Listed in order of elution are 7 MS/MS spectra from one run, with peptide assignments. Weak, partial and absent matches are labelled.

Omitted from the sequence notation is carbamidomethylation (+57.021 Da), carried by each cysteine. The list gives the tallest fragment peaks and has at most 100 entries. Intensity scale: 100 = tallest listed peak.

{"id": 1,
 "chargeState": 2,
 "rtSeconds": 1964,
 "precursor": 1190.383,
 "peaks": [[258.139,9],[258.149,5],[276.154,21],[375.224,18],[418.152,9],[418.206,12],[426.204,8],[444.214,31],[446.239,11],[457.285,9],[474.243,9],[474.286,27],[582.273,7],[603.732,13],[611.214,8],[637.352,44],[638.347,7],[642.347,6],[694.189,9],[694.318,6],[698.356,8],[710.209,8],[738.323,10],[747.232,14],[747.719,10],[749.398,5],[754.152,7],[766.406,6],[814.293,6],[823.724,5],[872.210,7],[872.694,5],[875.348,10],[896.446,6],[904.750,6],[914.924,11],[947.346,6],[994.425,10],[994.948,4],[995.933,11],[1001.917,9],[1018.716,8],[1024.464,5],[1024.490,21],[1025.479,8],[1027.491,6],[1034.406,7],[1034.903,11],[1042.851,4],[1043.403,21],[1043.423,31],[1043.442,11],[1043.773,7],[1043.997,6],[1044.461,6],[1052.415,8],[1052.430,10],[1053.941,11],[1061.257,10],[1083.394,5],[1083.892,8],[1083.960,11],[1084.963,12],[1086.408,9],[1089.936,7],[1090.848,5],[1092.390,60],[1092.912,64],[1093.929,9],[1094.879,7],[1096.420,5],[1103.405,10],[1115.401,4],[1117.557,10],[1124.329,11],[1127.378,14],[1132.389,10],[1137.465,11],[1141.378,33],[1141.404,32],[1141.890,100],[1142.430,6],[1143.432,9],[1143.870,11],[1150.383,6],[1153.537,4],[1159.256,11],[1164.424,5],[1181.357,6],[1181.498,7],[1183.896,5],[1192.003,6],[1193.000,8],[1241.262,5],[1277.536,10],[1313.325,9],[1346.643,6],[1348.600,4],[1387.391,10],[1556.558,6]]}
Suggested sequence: RTADS(+79.97)S(+79.97)S(+79.97)S(+79.97)EDEEEYVVEK, uncertain; RT(+79.97)ADSS(+79.97)S(+79.97)S(+79.97)EDEEEYVVEK, outside chance; RT(+79.97)ADS(+79.97)S(+79.97)S(+79.97)SEDEEEYVVEK, outside chance
Same sequence; the site is what is uncertain.
Peak identities under the best match: {"276.154": "y2 +EK", "375.224": "y3 +V", "474.286": "y4 +V", "637.352": "y5 +Y", "766.406": "y6 +E", "1024.490": "y8 +EE", "444.214": "b4", "611.214": "b5 +S(+79.97)", "1241.262": "b9", "872.210": "b13++", "258.149": "y2-H2O", "426.204": "b4-H2O", "694.189": "b11-H3PO4++", "904.750": "b14-H3PO4++", "1141.404": "prec-H3PO4++", "1181.357": "prec-H2O++"}

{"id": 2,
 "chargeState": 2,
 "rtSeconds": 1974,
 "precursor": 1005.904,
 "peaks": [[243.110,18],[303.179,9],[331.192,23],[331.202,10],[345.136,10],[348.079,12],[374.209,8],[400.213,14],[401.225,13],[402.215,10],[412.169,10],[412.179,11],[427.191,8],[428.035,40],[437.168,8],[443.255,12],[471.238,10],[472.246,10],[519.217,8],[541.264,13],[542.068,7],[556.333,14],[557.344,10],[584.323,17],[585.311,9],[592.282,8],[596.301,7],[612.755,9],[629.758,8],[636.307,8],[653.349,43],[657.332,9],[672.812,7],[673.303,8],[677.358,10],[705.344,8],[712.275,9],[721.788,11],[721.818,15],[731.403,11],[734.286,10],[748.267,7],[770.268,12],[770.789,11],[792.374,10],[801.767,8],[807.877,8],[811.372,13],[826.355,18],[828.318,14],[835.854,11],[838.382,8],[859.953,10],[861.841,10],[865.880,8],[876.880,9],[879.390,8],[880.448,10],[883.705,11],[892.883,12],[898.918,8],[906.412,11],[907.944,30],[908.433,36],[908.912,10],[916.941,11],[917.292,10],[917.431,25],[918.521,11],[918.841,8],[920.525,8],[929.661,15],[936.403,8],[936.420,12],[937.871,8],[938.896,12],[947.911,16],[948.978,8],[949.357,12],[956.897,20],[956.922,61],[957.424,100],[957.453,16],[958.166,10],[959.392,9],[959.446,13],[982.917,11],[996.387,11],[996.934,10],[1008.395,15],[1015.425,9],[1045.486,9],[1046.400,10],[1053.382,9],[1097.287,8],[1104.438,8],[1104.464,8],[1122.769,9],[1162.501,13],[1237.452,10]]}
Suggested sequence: IEEVLS(+79.97)PEGS(+79.97)PSKS(+79.97)PSK, uncertain; IEEVLS(+79.97)PEGSPS(+79.97)KS(+79.97)PSK, uncertain
Same sequence; the site is what is uncertain.
Peak identities under the best match: {"331.202": "y3 +PSK", "770.789": "y13++", "949.357": "y16++ +EEV", "471.238": "b4", "584.323": "b5 +L", "400.213": "y4-H3PO4", "792.374": "y7-H2O", "879.390": "y8-H3PO4", "936.420": "y9-H3PO4", "1162.501": "y11-H3PO4", "721.788": "y13-H3PO4++", "835.854": "y15-H3PO4++", "653.349": "b6-H3PO4", "959.392": "b8-H2O", "956.922": "prec-H3PO4++", "957.424": "prec-H3PO4++ iso1"}

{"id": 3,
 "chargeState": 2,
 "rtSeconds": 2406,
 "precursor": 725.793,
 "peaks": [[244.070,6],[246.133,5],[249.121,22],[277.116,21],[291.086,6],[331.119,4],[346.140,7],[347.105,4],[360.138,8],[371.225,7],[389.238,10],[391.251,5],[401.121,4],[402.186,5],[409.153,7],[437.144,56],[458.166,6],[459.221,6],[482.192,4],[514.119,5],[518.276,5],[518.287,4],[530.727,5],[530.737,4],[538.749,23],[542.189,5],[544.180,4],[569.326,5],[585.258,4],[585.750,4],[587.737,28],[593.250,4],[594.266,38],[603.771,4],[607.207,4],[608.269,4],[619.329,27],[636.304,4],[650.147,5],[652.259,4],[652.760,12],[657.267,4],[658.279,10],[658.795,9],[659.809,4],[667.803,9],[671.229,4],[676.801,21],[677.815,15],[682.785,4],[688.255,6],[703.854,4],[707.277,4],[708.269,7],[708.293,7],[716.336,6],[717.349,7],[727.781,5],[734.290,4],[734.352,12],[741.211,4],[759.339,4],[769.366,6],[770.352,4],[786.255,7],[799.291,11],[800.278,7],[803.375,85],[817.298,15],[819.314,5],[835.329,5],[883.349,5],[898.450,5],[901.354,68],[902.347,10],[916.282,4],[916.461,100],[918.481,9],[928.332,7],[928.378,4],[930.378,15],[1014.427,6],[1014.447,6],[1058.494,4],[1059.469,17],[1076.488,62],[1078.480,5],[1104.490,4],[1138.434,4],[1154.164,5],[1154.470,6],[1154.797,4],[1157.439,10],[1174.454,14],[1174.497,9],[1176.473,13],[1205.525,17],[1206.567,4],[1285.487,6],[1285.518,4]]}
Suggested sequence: FECLS(+79.97)DTEELK, secure
Bond coverage: 8 of 10 | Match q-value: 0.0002
Peak identities: {"389.238": "y3 +ELK", "518.287": "y4 +E", "619.329": "y5 +T", "734.352": "y6 +D", "901.354": "y7 +S(+79.97)", "1014.447": "y8 +L", "1174.454": "y9 +C", "587.737": "y9++", "652.259": "y10++ +E", "277.116": "b2 +FE", "437.144": "b3 +C", "371.225": "y3-H2O", "716.336": "y6-H2O", "803.375": "y7-H3PO4", "883.349": "y7-H2O", "402.186": "y7-H3PO4++", "916.461": "y8-H3PO4", "1076.488": "y9-H3PO4", "1157.439": "y9-NH3", "538.749": "y9-H3PO4++", "1205.525": "y10-H3PO4", "1285.487": "y10-H2O", "734.290": "b6-H3PO4", "835.329": "b7-H3PO4", "249.121": "a2", "409.153": "a3", "676.801": "prec-H3PO4++", "360.138": "internal TEE"}

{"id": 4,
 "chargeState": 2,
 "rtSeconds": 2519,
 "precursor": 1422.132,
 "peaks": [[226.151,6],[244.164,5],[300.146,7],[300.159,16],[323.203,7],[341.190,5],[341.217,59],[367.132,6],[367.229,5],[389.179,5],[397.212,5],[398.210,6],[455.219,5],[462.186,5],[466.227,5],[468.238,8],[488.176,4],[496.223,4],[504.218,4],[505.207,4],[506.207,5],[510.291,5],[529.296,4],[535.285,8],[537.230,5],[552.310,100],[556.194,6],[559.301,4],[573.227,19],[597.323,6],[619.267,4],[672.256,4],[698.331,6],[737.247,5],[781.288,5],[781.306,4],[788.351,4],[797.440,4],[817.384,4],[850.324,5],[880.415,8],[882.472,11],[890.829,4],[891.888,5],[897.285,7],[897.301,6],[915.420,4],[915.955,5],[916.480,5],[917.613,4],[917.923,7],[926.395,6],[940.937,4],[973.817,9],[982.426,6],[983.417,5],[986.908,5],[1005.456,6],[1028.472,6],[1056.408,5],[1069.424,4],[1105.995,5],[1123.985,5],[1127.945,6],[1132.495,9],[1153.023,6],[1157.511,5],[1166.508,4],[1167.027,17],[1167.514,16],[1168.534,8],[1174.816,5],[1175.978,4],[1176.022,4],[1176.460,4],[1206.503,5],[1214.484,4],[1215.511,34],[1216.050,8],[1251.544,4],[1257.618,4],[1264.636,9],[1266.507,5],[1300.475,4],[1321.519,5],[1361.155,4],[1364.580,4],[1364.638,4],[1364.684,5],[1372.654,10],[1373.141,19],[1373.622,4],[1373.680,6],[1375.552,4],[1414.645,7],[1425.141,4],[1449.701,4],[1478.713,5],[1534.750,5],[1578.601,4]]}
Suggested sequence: ADLIPYQDS(+79.97)PEGPDHSSASSGVPNPPK picked at isotope +1, favoured; ADLIPY(+79.97)QDSPEGPDHSSASSGVPNPPK picked at isotope +1, outside chance
Same sequence; the site is what is uncertain.
Peak identities under the best match: {"244.164": "y2 +PK", "341.217": "y3 +P", "552.310": "y5 +PN", "882.472": "y9", "1264.636": "y13", "880.415": "y18++", "1215.511": "y23++", "300.159": "b3 +ADL", "510.291": "b5 +IP", "1251.544": "b24++", "535.285": "y5-NH3", "1166.508": "y23-H3PO4++", "1206.503": "y23-H2O++", "1372.654": "prec-H3PO4++", "389.179": "internal PYQ"}

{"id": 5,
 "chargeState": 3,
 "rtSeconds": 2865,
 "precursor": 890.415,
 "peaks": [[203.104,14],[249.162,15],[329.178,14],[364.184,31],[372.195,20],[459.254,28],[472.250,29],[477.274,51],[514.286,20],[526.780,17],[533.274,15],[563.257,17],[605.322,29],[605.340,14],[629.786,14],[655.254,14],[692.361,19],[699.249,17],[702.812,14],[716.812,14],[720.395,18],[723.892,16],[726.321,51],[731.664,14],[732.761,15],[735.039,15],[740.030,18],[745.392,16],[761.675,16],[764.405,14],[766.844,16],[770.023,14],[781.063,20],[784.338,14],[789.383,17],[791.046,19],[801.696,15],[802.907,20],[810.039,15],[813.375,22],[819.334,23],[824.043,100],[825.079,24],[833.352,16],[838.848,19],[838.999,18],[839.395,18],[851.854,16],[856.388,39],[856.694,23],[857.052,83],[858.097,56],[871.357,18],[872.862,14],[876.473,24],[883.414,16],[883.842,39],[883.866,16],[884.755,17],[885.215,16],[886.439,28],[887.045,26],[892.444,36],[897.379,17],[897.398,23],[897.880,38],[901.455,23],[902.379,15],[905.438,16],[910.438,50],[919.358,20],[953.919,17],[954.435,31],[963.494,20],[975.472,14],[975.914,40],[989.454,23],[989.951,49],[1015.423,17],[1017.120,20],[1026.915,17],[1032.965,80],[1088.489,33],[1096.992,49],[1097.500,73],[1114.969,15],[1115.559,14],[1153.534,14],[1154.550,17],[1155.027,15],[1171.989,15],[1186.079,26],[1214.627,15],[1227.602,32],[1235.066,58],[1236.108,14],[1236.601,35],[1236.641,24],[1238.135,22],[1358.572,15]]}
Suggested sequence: TVYLQSALSSSTS(+79.97)AEKFPSPHPSPA, outside chance; TVYLQSALSSSTSAEKFPS(+79.97)PHPSPA, outside chance; TVYLQSALSSS(+79.97)TSAEKFPSPHPSPA, outside chance; TVYLQSALSSST(+79.97)SAEKFPSPHPSPA, outside chance
Same sequence; the site is what is uncertain.
Peak identities under the best match: {"789.383": "y8", "766.844": "y14++", "897.398": "y17++ +SSS", "953.919": "y18++ +L", "1096.992": "y21++ +QSA", "1153.534": "y22++ +L", "1235.066": "y23++ +Y", "364.184": "b3 +TVY", "477.274": "b4 +L", "605.322": "b5 +Q", "692.361": "b6 +S", "876.473": "b8 +AL", "963.494": "b9 +S", "989.454": "b18++", "1032.965": "b19++ +S", "1088.489": "y21-NH3++", "1186.079": "y23-H3PO4++", "459.254": "b4-H2O", "745.392": "b7-H2O", "884.755": "prec-NH3+++", "329.178": "internal LQS", "989.951": "b18++ iso1", "1097.500": "y21++ iso1"}

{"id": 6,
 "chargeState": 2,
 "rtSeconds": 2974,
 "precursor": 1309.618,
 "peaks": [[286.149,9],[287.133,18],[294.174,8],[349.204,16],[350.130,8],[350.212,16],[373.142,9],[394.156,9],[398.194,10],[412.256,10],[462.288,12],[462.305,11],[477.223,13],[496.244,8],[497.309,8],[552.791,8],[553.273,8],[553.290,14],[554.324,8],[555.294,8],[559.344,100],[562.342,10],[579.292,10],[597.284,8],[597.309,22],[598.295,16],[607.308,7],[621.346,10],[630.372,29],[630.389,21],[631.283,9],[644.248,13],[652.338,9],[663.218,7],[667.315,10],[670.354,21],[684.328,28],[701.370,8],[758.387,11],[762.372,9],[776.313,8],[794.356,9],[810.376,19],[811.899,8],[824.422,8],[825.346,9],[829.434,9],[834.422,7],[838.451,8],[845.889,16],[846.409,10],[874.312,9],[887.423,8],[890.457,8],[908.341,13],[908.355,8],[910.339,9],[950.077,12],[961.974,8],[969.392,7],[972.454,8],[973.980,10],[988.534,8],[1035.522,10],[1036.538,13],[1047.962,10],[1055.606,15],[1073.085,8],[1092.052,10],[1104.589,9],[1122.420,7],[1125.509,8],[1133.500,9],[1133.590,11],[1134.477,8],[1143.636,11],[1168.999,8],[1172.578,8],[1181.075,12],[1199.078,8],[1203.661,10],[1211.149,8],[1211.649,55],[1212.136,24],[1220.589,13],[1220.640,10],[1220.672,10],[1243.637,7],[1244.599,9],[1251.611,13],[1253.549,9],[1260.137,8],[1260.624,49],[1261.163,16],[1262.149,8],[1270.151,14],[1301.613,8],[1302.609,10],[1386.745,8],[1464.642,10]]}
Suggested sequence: TGQAGSLS(+79.97)GS(+79.97)PKPFSPQLSAPITTK picked at isotope +1, outside chance; TGQAGS(+79.97)LSGS(+79.97)PKPFSPQLSAPITTK picked at isotope +1, outside chance; T(+79.97)GQAGSLSGS(+79.97)PKPFSPQLSAPITTK picked at isotope +1, outside chance
Same sequence; the site is what is uncertain.
Peak identities under the best match: {"349.204": "y3 +TTK", "462.288": "y4 +I", "559.344": "y5 +P", "630.389": "y6 +A", "1055.606": "y10", "1386.745": "y13 +PFS", "287.133": "b3 +TGQ", "1181.075": "y23-H3PO4++", "597.309": "b7-H2O", "598.295": "b7-NH3", "684.328": "b8-H3PO4", "908.355": "b10-H3PO4", "1133.500": "b12-H3PO4", "1464.642": "b15-H3PO4", "1260.137": "prec-H3PO4++", "670.354": "internal PFSPQL"}

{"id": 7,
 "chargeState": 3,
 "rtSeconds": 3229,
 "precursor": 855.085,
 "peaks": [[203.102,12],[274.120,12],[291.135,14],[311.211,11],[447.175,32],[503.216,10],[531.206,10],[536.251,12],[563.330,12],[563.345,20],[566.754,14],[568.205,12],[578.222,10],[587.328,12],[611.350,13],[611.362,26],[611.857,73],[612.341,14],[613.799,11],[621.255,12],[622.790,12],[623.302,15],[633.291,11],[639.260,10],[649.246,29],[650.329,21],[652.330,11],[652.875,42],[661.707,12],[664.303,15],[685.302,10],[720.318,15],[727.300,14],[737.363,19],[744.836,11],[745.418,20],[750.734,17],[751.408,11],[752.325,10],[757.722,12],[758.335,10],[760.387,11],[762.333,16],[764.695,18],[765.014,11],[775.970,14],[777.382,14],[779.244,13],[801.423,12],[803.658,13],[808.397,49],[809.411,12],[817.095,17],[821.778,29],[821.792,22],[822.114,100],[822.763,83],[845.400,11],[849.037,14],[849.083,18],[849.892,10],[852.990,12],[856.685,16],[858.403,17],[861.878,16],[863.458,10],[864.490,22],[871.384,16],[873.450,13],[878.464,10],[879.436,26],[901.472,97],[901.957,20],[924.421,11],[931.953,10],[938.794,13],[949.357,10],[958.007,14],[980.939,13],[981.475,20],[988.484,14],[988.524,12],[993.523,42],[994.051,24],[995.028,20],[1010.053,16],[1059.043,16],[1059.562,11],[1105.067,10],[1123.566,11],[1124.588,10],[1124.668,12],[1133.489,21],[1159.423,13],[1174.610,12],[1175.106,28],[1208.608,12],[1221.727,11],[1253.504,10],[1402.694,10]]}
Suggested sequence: SETEMALGKDVT(+79.97)PPPETEVVLIK, outside chance
Peak identities: {"1124.668": "y10", "1221.727": "y11 +P", "611.362": "y11++", "751.408": "y13++ +VT(+79.97)", "901.472": "y16++ +GKD", "958.007": "y17++ +L", "993.523": "y18++ +A", "1059.043": "y19++ +M", "1123.566": "y20++ +E", "447.175": "b4", "578.222": "b5 +M", "649.246": "b6 +A", "762.333": "b7 +L", "720.318": "b13++", "652.875": "y12-H3PO4++", "1010.053": "y19-H3PO4++", "622.790": "b12-H3PO4++", "621.255": "a6", "849.083": "prec-H2O+++"}

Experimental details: The sample material stems from Homo sapiens. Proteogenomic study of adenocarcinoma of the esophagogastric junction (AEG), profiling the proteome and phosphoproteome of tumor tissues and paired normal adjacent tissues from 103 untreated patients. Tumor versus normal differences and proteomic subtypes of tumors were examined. Digestion enzyme: trypsin. Run on autoflex.